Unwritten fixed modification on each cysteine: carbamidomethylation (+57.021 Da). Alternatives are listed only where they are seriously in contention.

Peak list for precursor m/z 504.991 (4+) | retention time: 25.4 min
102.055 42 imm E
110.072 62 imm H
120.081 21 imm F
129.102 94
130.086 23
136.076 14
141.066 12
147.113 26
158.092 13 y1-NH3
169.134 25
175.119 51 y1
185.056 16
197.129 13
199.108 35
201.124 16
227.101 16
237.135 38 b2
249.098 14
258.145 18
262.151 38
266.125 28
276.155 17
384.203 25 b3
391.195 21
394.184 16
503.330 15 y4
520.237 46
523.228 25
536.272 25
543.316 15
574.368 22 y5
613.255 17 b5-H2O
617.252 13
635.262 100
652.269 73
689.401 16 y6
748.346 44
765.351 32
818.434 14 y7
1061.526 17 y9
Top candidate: VHFCSVPENEEDASLKR (confident, 99%)
Elemental formula: C85H133N25O30S
Monoisotopic mass: 2015.9371 Da
Share of listed intensity explained: 30%
Source protein: Protein Shroom3 (SHROOM3, Q8TF72)
Position in protein: 557-573
Taxon: Homo sapiens
Stretches of unproven order: V1-H2, C4-E8, N9-E10, S14-K16

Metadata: Organism: Homo sapiens. Experimental condition: material: primary fibroblasts; treatment: untreated control; extract: cytoplasmic fraction; method: LC-MS/MS data-dependent, Q Exactive, label-free. Peptides were produced with trypsin as the protease. The spectra were recorded with HCD fragmentation.